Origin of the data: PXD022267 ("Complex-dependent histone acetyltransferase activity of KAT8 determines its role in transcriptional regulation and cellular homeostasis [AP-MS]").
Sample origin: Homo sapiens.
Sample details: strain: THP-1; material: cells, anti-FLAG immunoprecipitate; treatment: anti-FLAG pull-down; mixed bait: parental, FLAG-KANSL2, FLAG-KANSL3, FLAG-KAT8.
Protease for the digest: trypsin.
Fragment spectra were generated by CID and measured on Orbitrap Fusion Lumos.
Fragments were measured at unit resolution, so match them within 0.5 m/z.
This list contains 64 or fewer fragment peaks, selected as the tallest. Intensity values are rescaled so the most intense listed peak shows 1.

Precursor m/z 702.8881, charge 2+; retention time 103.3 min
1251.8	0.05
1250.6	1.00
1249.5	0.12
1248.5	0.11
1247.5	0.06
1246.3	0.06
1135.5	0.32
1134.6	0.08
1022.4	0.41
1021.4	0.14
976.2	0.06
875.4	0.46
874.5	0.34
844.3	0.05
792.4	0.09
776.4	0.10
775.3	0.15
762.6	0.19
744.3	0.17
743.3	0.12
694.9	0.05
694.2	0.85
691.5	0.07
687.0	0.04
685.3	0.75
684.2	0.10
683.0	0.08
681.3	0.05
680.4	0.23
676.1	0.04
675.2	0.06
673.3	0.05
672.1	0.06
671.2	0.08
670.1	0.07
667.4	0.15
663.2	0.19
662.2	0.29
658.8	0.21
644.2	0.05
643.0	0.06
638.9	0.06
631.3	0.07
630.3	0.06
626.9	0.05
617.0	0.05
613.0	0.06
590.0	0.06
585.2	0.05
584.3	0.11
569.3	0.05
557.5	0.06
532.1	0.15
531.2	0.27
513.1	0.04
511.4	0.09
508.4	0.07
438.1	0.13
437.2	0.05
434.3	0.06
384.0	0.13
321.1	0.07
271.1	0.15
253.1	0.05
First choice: (+304.21)-ELDLVFLDH
How sure: near certain, 99%
Molecular formula: C59[13C]7H102N12[15N]2O19 | Calculated mass: 1403.7621 Da | Precursor error: -0.3 ppm | Explained intensity: 30% | Backbone bonds with an ion: 7 of 8 | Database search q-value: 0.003 | Protein match: KAT8 regulatory NSL complex subunit 3 (KANSL3, Q9P2N6) | Location: 31-39 | Taxon: Homo sapiens | Neutral mass: 1403.762 Da
Peak assignments:
694.2  parent-H2O++
874.5  b5
662.2  b3
531.2  y4
271.1  y2
775.3  b4
1021.4  b6
384.0  y3
743.3  y6
1249.5  b8
1134.6  b7
434.3  b1
630.3  y5
253.1  y2-H2O
644.2  b3-H2O
513.1  y4-H2O